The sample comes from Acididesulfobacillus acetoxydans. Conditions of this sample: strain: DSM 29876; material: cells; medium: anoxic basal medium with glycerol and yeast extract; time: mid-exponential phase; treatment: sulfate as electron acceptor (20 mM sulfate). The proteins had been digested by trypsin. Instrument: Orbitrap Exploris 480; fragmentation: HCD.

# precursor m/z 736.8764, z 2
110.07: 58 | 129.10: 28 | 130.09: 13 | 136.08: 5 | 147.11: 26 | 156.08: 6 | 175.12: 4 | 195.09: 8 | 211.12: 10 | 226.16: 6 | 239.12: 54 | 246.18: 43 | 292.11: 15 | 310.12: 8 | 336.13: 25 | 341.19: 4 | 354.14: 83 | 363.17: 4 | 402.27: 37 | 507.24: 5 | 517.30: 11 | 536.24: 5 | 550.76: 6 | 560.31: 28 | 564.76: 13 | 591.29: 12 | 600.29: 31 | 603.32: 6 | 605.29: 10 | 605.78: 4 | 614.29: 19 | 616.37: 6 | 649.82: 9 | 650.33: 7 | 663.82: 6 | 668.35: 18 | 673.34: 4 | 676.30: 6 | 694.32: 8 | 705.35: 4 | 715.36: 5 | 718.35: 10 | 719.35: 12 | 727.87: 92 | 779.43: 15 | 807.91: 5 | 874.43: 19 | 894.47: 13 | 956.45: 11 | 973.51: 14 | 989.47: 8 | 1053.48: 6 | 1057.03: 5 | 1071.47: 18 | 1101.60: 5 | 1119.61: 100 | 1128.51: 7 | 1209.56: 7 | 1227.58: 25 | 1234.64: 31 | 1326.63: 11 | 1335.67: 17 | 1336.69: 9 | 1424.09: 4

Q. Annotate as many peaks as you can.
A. [(147.11, "y1"), (246.18, "y2"), (402.27, "y4"), (517.30, "y5"), (616.37, "y6"), (779.43, "y7"), (894.47, "y8"), (1119.61, "y10"), (560.31, "y10(2+)"), (1234.64, "y11"), (1335.67, "y12"), (668.35, "y12(2+)"), (239.12, "b2"), (354.14, "b3"), (694.32, "b6"), (956.45, "b8"), (1071.47, "b9"), (536.24, "b9(2+)"), (1128.51, "b10"), (564.76, "b10(2+)"), (1227.58, "b11"), (614.29, "b11(2+)"), (1326.63, "b12"), (663.82, "b12(2+)"), (129.10, "y1-18"), (130.09, "y1-17"), (1101.60, "y10-18"), (336.13, "b3-18"), (676.30, "b6-18"), (1053.48, "b9-18"), (1209.56, "b11-18"), (605.29, "b11-18(2+)"), (605.78, "b11-17(2+)"), (211.12, "a2"), (727.87, "precursor-18(2+)"), (226.16, "int. PK"), (603.32, "int. PKDYV"), (718.35, "int. PKDYVD"), (110.07, "H immonium"), (136.08, "Y immonium")]

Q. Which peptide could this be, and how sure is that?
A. HTDPKDYVDGVVK 99%